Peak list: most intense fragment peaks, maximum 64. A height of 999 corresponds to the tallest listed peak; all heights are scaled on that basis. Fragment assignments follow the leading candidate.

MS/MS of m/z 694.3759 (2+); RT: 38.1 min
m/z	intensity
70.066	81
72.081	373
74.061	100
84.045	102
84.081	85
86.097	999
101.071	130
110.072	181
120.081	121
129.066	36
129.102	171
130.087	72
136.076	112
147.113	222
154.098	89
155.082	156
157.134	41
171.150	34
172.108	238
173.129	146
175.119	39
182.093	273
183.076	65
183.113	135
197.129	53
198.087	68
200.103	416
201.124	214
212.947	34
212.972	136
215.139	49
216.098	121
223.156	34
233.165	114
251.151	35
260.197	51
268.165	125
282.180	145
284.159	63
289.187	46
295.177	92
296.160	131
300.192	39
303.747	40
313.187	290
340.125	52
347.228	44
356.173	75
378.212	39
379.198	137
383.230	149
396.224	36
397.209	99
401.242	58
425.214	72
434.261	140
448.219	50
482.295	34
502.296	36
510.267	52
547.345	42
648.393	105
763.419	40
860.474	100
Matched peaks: 147.113 is y1, 260.197 is y2, 347.228 is y3, 434.261 is y4, 547.345 is y5, 648.393 is y6, 763.419 is y7, 860.474 is y8, 200.103 is b2, 313.187 is b3, 129.102 is y1-H2O, 130.087 is y1-NH3, 182.093 is b2-H2O, 183.076 is b2-NH3, 295.177 is b3-H2O, 296.160 is b3-NH3, 396.224 is b4-H2O, 397.209 is b4-NH3, 510.267 is b5-H2O, 101.071 is a1, 172.108 is a2, 173.129 is int(IS-CO), 183.113 is int(IS-H2O), 197.129 is int(IT-H2O), 198.087 is int(TN-H2O), 201.124 is int(IS), 215.139 is int(IT), 216.098 is int(TN), 401.242 is int(ISSI), 70.066 is imm(P), 74.061 is imm(T), 84.045 is imm(Q-NH3), 84.081 is imm(K-NH3), 86.097 is imm(L/I)
Ranking:
  QAITNPDTISSIK (99%)
Share of listed intensity explained: 66%; Backbone bonds with an ion: 10 of 12; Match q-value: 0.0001; Protein match: Chaperone protein DnaK (dnaK, A0ABN9YJH5); Residues: 56-68; Precursor neutral mass: 1386.737 Da; Residues whose order the peaks leave open: Q1-A2, T4-N5

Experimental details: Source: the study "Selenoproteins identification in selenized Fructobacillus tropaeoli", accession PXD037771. Material from Fructobacillus tropaeoli was analysed. Sample details: strain: CRL 2034; material: cell-free extract; medium: MRSf; time: 24 h growth; extract: size-exclusion chromatography selenium peak fraction, trypsin digest. enzyme=trypsin. Acquired on Q Exactive HF with HCD.